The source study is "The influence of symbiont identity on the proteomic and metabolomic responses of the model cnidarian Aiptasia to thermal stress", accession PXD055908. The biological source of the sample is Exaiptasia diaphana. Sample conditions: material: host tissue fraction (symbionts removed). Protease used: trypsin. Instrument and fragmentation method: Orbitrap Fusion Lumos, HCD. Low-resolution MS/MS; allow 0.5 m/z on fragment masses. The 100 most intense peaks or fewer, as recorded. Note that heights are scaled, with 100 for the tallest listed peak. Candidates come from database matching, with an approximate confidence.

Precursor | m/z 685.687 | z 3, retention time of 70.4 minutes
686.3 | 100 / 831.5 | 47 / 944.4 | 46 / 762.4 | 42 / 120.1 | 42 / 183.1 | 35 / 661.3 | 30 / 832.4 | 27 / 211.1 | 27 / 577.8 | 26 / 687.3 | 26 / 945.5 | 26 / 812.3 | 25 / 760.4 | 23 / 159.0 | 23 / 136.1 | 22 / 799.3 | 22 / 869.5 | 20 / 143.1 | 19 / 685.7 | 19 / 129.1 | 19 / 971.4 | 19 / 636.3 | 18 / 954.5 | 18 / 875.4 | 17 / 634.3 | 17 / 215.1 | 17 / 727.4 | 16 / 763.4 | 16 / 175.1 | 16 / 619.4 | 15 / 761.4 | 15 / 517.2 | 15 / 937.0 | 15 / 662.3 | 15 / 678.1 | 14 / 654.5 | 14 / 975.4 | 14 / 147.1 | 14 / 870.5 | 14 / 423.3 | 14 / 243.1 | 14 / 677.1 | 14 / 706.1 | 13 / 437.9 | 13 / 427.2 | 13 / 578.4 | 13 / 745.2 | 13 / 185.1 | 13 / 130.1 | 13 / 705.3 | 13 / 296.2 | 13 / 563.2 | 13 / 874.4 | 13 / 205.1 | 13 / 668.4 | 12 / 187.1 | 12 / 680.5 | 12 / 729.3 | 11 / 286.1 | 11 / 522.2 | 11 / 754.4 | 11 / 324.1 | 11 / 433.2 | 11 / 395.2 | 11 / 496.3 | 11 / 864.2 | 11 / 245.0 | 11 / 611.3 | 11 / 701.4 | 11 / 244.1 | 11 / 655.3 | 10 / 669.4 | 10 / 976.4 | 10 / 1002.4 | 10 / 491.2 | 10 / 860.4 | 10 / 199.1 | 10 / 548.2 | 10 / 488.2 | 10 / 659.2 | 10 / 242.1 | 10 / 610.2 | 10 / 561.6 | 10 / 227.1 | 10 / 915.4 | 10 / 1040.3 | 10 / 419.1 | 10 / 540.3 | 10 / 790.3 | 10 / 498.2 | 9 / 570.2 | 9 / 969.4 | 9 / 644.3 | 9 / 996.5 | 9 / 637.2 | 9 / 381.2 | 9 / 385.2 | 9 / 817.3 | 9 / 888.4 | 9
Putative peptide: FGLDVNTADFTGHALALHR
Certainty: almost certain
Modified residues: none
Calculated mass: 2054.0334 Da
Protein match: Rab GDP dissociation inhibitor (A0A913XNJ2)
Location: 184-202
Fragment assignments:
762.4 y14++
120.1 F immonium
812.3 y15++
869.5 y16++
954.5 y18++
175.1 y1
619.4 y11++
975.4 y9
437.9 y8++
705.3 y13++
874.4 y8
205.1 b2
187.1 b2-H2O
680.5 y6
729.3 b7-H2O
433.2 b4
496.3 y4
976.4 y9 isotope
488.2 y9++
817.3 y7